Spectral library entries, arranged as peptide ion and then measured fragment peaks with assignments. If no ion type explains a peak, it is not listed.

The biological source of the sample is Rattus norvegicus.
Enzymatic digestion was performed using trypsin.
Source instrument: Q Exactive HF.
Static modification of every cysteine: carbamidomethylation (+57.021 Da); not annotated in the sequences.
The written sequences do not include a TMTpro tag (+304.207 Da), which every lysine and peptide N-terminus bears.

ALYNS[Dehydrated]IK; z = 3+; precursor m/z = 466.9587
136.076|0.866 imm. Y
155.118|0.129 S[Dehydrated]I-CO internal
156.077|0.023 NS[Dehydrated]-CO internal
183.113|0.034 S[Dehydrated]I internal
184.072|0.028 NS[Dehydrated] internal
226.164|0.028 y1^2
278.113|0.025 YN internal
305.214|0.205 intact tag
347.135|0.024 YNS[Dehydrated] internal
348.256|0.114 a1
374.241|0.082 y4^2
376.251|0.708 b1
451.320|1.000 y1
461.340|0.108 a2
489.335|0.838 b2
564.404|0.093 y2
624.404|0.094 a3
633.426|0.035 y3
652.399|0.267 b3
747.468|0.083 y4
766.441|0.117 b4
817.452|0.020 b5-H2O
835.463|0.107 b5
Estimated confidence: highly likely, 90%

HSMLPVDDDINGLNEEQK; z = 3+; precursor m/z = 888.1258
169.133|0.065 PV-CO internal
172.071|0.028 NG internal
197.128|0.037 PV internal
244.092|0.034 NE internal
285.155|0.040 ING internal
305.214|0.049 intact tag
312.155|0.057 PVD internal
346.088|0.026 DDD internal
373.135|0.019 NEE internal
414.278|0.026 a1
427.182|0.062 PVDD internal
442.273|0.112 b1
451.320|0.262 y1
511.294|0.026 b2-H2O
529.305|0.130 b2
542.209|0.278 PVDDD internal
561.370|0.022 y2-H2O
562.351|0.085 y2-NH3
579.378|0.199 y2
632.351|0.069 a3
642.335|0.078 b3-H2O
655.293|0.057 PVDDDI internal
660.346|0.368 b3
690.409|0.060 y3-H2O
708.421|0.198 y3
745.435|0.146 a4
755.419|0.032 b4-H2O
773.429|1.000 b4
819.453|0.046 y4-H2O
837.463|0.137 y4
870.482|0.076 b5
934.480|0.054 y5-NH3
941.555|0.039 a6
951.506|0.241 y5
969.550|0.128 b6
1064.590|0.033 y6
1084.577|0.115 b7
1104.587|0.022 y7-NH3
1121.612|0.078 y7
1199.604|0.108 b8
1218.629|0.028 y8-NH3
1235.655|0.059 y8
1296.621|0.063 b9-H2O
1314.631|0.678 b9
1399.721|0.051 a10
1427.717|0.111 b10
1523.744|0.034 b11-H2O
1541.758|0.084 b11
1581.756|0.028 b12-NH3
1598.779|0.205 b12
Estimated confidence: almost certain, 99%

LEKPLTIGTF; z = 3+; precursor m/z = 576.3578
120.081|0.268 imm. F
159.076|0.075 GT internal
166.086|0.260 y1
183.149|0.041 PL-CO internal
187.144|0.056 LT-CO internal
211.144|0.033 PL internal
215.139|0.035 LT internal
249.123|0.053 y2-H2O
267.134|0.102 y2
272.161|0.025 TIG internal
294.181|0.096 PLT-H2O internal
305.214|0.103 intact tag
306.145|0.209 y3-H2O
312.192|0.049 PLT internal
390.304|0.071 a1
418.298|0.158 b1
519.346|0.163 a2
547.341|0.089 b2
562.352|0.026 EK internal
951.648|0.097 a3
979.643|1.000 b3
1076.697|0.052 b4
1161.785|0.174 a5
1189.780|0.462 b5
1262.833|0.115 a6
1272.817|0.414 b6-H2O
1290.828|0.598 b6
1375.917|0.058 a7
1385.903|0.037 b7-H2O
1403.912|0.079 b7
1460.934|0.122 b8
1543.970|0.028 b9-H2O
Estimated confidence: almost certain, 99%